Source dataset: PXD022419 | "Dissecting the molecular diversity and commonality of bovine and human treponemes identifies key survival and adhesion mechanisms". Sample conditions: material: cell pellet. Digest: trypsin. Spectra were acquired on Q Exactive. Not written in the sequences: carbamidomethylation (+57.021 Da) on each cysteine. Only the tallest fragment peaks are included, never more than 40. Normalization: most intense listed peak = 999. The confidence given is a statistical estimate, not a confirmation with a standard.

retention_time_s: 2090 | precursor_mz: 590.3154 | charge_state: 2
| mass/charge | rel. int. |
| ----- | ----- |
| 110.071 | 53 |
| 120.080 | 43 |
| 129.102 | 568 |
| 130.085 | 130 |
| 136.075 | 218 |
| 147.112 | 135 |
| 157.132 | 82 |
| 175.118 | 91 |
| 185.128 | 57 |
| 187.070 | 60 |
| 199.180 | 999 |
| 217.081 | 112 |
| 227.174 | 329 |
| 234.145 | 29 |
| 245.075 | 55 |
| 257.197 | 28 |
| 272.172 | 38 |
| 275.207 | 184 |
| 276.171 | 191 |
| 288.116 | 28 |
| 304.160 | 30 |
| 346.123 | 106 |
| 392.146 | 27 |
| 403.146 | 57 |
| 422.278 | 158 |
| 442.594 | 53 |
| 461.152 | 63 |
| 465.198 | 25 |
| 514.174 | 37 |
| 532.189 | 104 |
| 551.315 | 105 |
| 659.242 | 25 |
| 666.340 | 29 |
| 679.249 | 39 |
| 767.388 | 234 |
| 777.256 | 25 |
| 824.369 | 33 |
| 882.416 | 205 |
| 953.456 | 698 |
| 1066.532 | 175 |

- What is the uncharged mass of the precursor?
  1178.616 Da, which is the difference m/z − 1.00728 multiplied by 2.

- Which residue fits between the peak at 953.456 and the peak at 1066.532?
  The gap equals 113.076 and corresponds to leucine or isoleucine (L/I), which has a residue mass of 113.084.

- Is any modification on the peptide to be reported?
  None to report.

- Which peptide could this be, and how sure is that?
  ILADTDEFKK
P(correct): 99%
Alternative assignments: none found

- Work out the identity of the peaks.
  y1 147.112
y2 275.207
y3 422.278
y4 551.315
y5 666.340
y6 767.388
y7 882.416
y8 953.456
y9 1066.532
b2 227.174
y1-H2O 129.102
y1-NH3 130.085
y2-H2O 257.197
a2 199.180
LA-CO internal 157.132
LA internal 185.128
AD internal 187.070
DT internal 217.081
DE internal 245.075
FK internal 276.171
ADT internal 288.116
TDE internal 346.123
DEF internal 392.146
ADTD internal 403.146
DTDE internal 461.152
F immonium 120.080

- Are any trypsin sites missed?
  No cut occurred after K9, so the count is 1.

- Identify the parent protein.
  Hemerythrin-like domain-containing protein (HMPREF9195_01117, A0AA87NMS1, Treponema medium), residues 101 to 110.